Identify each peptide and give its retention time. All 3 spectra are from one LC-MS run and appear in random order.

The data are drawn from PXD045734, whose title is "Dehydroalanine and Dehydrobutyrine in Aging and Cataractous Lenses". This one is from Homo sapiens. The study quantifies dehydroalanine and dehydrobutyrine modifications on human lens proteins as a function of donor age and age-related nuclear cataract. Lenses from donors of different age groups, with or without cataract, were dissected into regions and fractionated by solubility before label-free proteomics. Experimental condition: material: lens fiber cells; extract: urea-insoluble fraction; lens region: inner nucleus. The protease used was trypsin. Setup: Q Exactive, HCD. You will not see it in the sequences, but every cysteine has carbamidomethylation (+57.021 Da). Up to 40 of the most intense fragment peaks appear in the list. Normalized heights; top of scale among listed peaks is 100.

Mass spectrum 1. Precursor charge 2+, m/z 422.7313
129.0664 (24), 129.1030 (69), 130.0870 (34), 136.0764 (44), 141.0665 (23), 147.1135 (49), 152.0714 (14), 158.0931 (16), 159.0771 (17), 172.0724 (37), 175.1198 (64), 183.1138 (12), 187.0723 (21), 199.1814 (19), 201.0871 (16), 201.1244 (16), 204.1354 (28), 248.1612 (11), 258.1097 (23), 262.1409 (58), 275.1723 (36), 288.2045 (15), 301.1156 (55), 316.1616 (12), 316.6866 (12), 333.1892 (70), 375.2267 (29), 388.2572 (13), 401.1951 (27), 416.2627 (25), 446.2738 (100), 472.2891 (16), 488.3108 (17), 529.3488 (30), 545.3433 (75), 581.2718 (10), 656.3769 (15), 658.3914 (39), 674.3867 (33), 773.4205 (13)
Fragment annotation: {"y1 +R": 175.1198, "y2 +L": 288.2045, "y3 +Q": 416.2627, "y4 +L": 529.3488, "y5 +E": 658.3914, "y6 +N[Deamidated]": 773.4205, "b2 +AN[Deamidated]": 187.0723, "y1-NH3": 158.0931, "a2": 159.0771}
Leading candidate: AN[Deamidated]ELQLR
Certainty: firm, 99%
Runners-up: none
Recorded at 29.8 min

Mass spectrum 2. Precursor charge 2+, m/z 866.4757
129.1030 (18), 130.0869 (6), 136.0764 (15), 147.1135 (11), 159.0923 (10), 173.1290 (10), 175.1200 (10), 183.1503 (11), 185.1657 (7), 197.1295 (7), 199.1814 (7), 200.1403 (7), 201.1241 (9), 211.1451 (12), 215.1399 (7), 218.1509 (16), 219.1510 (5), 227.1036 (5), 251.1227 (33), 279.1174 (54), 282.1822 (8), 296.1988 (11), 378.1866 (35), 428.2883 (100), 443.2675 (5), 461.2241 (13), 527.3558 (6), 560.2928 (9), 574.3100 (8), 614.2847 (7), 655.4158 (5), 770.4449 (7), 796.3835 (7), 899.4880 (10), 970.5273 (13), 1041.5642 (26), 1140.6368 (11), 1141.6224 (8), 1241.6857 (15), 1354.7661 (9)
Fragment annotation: {"y1 +K": 147.1135, "y2 +A": 218.1509, "y4 +PL": 428.2883, "y5 +V": 527.3558, "y6 +Q": 655.4158, "y7 +N[Deamidated]": 770.4449, "y8 +E": 899.4880, "y9 +A": 970.5273, "y10 +A": 1041.5642, "y11 +V": 1140.6368, "y12 +T": 1241.6857, "y13 +L": 1354.7661, "b2 +MF": 279.1174, "b3 +V": 378.1866, "y1-H2O": 129.1030, "y1-NH3": 130.0869, "y2-H2O": 200.1403, "y2-NH3": 201.1241, "b5-H2O": 574.3100, "a2": 251.1227, "int PL-CO": 183.1503, "int VP": 197.1295, "int PL": 211.1451, "int LT": 215.1399, "int PLA": 282.1822}
Leading candidate: MFVLTVAAEN[Deamidated]QVPLAK
Certainty: good, 95%
Runners-up: none
Recorded at 47.1 min

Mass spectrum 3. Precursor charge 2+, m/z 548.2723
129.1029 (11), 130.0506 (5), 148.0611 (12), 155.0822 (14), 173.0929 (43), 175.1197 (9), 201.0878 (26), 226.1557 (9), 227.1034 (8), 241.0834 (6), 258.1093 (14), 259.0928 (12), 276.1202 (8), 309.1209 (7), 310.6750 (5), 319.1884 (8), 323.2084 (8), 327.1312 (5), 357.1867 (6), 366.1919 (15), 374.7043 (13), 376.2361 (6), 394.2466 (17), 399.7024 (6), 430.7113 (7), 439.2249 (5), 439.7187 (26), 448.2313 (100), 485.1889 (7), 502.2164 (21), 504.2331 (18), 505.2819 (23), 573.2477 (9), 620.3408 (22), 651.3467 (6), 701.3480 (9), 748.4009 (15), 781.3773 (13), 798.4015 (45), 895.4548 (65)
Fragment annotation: {"y1 +E": 148.0611, "y2 +Q": 276.1202, "y4 +PE": 502.2164, "y5 +A": 573.2477, "y6 +K": 701.3480, "y7 +P": 798.4015, "y7²⁺": 399.7024, "y8 +P": 895.4548, "y8²⁺": 448.2313, "b2 +AE": 201.0878, "y1-H2O": 130.0506, "y2-H2O": 258.1093, "y2-NH3": 259.0928, "y4-NH3": 485.1889, "y7-NH3": 781.3773, "y8-H2O²⁺": 439.2249, "y8-NH3²⁺": 439.7187, "b5-H2O": 505.2819, "a2": 173.0929, "int PK": 226.1557, "int EP": 227.1034, "int PPK": 323.2084, "int PPKA": 394.2466, "int PPKAPE": 620.3408, "int PKAPEQ": 651.3467}
Leading candidate: AEPPKAPEQE
Certainty: firm, 99%
Runners-up: none
Recorded at 21.3 min